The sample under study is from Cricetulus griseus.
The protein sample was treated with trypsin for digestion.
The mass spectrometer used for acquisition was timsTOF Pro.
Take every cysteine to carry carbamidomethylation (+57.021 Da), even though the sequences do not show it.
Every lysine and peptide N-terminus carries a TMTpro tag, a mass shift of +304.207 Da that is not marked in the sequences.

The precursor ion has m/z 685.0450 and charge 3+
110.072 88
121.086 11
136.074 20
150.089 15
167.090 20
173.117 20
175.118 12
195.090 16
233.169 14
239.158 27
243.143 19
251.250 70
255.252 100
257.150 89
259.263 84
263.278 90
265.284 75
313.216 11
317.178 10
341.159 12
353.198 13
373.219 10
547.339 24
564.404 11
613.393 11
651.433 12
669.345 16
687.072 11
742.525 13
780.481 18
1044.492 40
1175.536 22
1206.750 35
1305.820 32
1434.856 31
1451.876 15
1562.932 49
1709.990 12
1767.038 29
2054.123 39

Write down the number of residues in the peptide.
Length: 15 residues.

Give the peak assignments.
547.339 -> b7 2+; 1206.750 -> b8; 1305.820 -> b9; 1434.856 -> b10; 1562.932 -> b11; 1709.990 -> b12; 110.072 -> imm. H

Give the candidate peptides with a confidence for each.
RVPLPPELVEQFGHM
Confidence: 98%

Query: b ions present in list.
b7, b8, b9, b10, b11 and b12.

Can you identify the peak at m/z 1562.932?
m/z 1562.932 is labelled b11, which refers to the first 11 residues (RVPLPPELVEQ), charge 1+.